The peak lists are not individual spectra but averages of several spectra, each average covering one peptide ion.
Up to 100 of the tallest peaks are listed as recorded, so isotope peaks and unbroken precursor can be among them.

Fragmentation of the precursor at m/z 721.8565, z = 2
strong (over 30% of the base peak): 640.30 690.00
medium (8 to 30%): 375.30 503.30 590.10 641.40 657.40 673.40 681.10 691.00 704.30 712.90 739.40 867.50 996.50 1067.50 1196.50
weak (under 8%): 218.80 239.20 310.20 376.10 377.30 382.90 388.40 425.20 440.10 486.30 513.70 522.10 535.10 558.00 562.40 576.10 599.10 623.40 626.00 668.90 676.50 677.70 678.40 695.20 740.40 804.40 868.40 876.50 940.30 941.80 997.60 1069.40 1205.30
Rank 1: M(ox)VEAEQVHQSLR
Estimated confidence: 0.99
Chemical formula: C59H99N19O21S
Cleavages seen: 8 of 11
Protein: Fatty acid synthase subunit beta (fas1, Q9UUG0)
Protein positions: 1-12
Taxon: Schizosaccharomyces pombe
Residues whose order the peaks leave open: M1-V2, S10-R12
Labelled peaks: y5 at 640.30, b6 at 704.30, y4 at 503.30, y9 at 1067.50, y6 at 739.40, precursor-18^2+ at 712.90, y8 at 996.50, y7 at 867.50, y5 isotope at 641.40, y3 at 375.30, y10 at 1196.50, b3 at 376.10, b8 at 940.30, y6 isotope at 740.40, y7 isotope at 868.40, b5 at 576.10, y8 isotope at 997.60, y5-17 at 623.40, b3 isotope at 377.30, y4-17 at 486.30

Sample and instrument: The sample was taken from Schizosaccharomyces pombe. Ion dissociation was performed by CID. Expect fragment mass errors of up to 0.5 m/z.